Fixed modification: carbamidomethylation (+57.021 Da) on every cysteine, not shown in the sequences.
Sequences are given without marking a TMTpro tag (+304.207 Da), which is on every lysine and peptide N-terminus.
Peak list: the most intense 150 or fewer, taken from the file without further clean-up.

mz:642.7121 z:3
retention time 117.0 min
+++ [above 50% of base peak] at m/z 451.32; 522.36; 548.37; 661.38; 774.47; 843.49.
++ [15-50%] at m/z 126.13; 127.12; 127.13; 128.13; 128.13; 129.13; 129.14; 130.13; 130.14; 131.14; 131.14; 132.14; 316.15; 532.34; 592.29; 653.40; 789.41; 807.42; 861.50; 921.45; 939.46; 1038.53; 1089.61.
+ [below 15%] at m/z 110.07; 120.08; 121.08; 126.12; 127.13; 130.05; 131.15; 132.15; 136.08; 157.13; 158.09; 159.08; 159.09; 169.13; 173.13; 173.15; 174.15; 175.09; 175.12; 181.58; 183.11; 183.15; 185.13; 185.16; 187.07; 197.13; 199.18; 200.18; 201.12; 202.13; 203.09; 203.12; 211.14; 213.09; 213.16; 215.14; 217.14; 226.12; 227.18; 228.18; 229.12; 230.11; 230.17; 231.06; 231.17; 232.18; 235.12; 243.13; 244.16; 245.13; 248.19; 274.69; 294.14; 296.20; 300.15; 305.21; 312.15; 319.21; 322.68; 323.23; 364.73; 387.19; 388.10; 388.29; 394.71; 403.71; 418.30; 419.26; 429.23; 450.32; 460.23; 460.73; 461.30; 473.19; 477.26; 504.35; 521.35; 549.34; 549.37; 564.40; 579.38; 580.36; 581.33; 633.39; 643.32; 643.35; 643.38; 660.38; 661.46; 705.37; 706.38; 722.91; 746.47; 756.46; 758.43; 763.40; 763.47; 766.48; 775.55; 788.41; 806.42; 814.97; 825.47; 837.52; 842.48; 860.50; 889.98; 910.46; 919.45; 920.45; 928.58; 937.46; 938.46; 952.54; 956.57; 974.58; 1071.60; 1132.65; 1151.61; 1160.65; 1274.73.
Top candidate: NLEISIDALMAK
Confidence in the match: very high
Modifications: only the fixed ones
Elemental formula: C73[13C]14H150N16[15N]4O25S
Cleavages seen: 11 of 11
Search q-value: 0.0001
Species: Mus musculus
Stretches of unproven order: none
Fragment ions:
reporter 126.12
reporter 126.13
reporter 127.12
reporter 127.13
reporter 127.13
reporter 128.13
reporter 128.13
reporter 129.13
reporter 129.14
reporter 130.13
reporter 130.14
reporter 131.14
reporter 131.14
reporter 131.15
reporter 132.14
reporter 132.15
internal-AL-CO 157.13
internal-DA-CO 159.08
internal-IS-CO 173.13
internal-MA-CO 175.09
internal-IS-H2O 183.11
internal-AL 185.13
internal-DA 187.07
internal-IS 201.12
internal-IS isotope 202.13
internal-MA 203.09
internal-LE-CO 215.14
internal-LM-CO 217.14
internal-ID 229.12
internal-LE 243.13
internal-LM 245.13
internal-IDA 300.15
intact tag 305.21
internal-SID 316.15
internal-SIDA 387.19
b1 419.26
internal-ISID 429.23
y1 451.32
a2 504.35
y2 522.36
b2 532.34
y3 653.40
b3 661.38
a4 746.47
b4-H2O 756.46
y4 766.48
b4 774.47
y5 837.52
b5-H2O 843.49
b5 861.50
y6 952.54
b6-H2O 956.57
b6 974.58
b7-H2O 1071.60
b7 1089.61
a8 1132.65
b8 1160.65
Probably co-isolated: GDDITMVLILPK (3+, m/z 641.72): b2 477.26, y2 548.37, b3 592.29, y3 661.46, b4 705.37, b5 806.42, b6 937.46

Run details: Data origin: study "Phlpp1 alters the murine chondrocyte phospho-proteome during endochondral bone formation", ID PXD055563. The sample under study is from Mus musculus. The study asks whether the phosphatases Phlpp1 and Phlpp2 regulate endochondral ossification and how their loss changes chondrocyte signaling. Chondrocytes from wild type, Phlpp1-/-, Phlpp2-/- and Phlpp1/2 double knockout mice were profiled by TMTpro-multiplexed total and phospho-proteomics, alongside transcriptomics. The sample: material: chondrocytes; extract: total protein (unenriched); fraction: 12. Protease for the digest: trypsin. The data come from Orbitrap Fusion Lumos.